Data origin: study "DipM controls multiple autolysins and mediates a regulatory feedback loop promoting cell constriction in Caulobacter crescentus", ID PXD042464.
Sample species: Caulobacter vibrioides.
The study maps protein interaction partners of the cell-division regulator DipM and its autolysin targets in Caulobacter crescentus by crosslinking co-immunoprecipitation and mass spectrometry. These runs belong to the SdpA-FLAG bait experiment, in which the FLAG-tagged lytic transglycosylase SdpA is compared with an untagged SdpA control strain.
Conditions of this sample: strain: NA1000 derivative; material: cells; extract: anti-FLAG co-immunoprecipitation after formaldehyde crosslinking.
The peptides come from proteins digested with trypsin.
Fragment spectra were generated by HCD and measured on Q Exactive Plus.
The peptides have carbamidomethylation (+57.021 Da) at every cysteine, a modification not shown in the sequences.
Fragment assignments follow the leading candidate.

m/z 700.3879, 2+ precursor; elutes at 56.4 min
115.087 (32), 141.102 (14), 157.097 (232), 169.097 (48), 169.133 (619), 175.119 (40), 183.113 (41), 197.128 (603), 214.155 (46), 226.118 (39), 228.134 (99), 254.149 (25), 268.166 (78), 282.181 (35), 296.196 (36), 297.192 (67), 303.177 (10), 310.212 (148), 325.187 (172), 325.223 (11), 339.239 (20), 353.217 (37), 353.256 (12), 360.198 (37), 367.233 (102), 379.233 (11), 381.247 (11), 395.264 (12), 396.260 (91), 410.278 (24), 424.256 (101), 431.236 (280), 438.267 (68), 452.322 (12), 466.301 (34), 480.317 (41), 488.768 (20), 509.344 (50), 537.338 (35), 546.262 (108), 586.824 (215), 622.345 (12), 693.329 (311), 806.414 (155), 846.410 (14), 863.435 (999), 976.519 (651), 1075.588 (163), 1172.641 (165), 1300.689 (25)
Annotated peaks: {"y1 +R": 175.12, "y3 +GA": 303.18, "y4 +G": 360.20, "y5 +A": 431.24, "y6 +D": 546.26, "y7 +F": 693.33, "y8 +L": 806.41, "y9 +G": 863.44, "y10 +I": 976.52, "y10(2+)": 488.77, "y11 +V": 1075.59, "y12 +P": 1172.64, "y12(2+)": 586.82, "y13(2+) +A": 622.35, "y14 +G": 1300.69, "b2 +VG": 157.10, "b3 +A": 228.13, "b4 +P": 325.19, "b5 +V": 424.26, "b6 +I": 537.34, "y9-NH3": 846.41, "a4": 297.19, "a5": 396.26, "a6": 509.34, "int(AP-CO)": 141.10, "int(AP)": 169.10, "int(PV-CO)": 169.13, "int(PV)": 197.13, "int(GAP)": 226.12, "int(APV)": 268.17, "int(PVI)": 310.21, "int(PVIG)": 367.23, "int(APVI)": 381.25, "int(PVIGL)": 480.32}
Interpretation: VGAPVIGLFDAGGAR [0.99]
Calculated mass: 1398.7619 Da
Precursor error: -0.5 ppm
Cleavages seen: 13 of 14
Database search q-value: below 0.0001
Source protein: Propionyl-CoA carboxylase beta chain (CCNA_02054, A0A0H3CB02)
Residues: 118-132
Protein's organism: Caulobacter vibrioides
Precursor neutral mass: 1398.761 Da